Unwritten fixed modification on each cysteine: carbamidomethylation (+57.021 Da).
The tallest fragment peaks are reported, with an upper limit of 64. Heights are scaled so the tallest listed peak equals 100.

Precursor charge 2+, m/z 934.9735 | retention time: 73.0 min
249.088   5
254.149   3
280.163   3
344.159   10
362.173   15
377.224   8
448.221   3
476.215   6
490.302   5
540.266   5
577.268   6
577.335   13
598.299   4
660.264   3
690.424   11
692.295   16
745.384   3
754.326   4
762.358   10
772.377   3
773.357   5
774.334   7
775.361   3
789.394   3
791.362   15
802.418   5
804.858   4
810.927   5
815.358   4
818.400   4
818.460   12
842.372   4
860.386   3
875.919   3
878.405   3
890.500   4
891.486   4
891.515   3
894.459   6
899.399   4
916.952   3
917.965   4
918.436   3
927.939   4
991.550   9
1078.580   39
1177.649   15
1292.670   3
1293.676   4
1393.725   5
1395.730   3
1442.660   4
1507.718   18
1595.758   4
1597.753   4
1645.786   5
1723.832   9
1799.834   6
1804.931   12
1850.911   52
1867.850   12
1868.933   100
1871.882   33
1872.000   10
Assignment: M[+15.9949]TINTDVSTAELSIMVK
Match confidence: 99%
Formula: C78H137N19O29S2
Calculated mass: 1867.9271 Da
Precursor mass error: +2.9 ppm
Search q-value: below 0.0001
Neutral mass: 1867.932 Da
Order not fixed by the main ion series: M1-T2, A10-E11, M15-K17
Assigned peaks: b2 = 249.088; b3-H2O = 344.159; b3 = 362.173; y3 = 377.224; a4 = 448.221; b4 = 476.215; y4 = 490.302; b5 = 577.268; y5 = 577.335; y6 = 690.424; b6 = 692.295; y14-H2O++ = 745.384; b7-H2O = 773.357; b7-NH3 = 774.334; b7 = 791.362; y15-NH3++ = 802.418; y15++ = 810.927; b8-H2O = 860.386; b8 = 878.405; y8 = 890.500; y9 = 991.550; y10 = 1078.580; y11 = 1177.649; y12 = 1292.670; y12 isotope = 1293.676; y13 = 1393.725; precursor = 1868.933

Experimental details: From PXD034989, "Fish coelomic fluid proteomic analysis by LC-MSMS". Digestion: trypsin. Measurements were performed with timsTOF Pro as the instrument.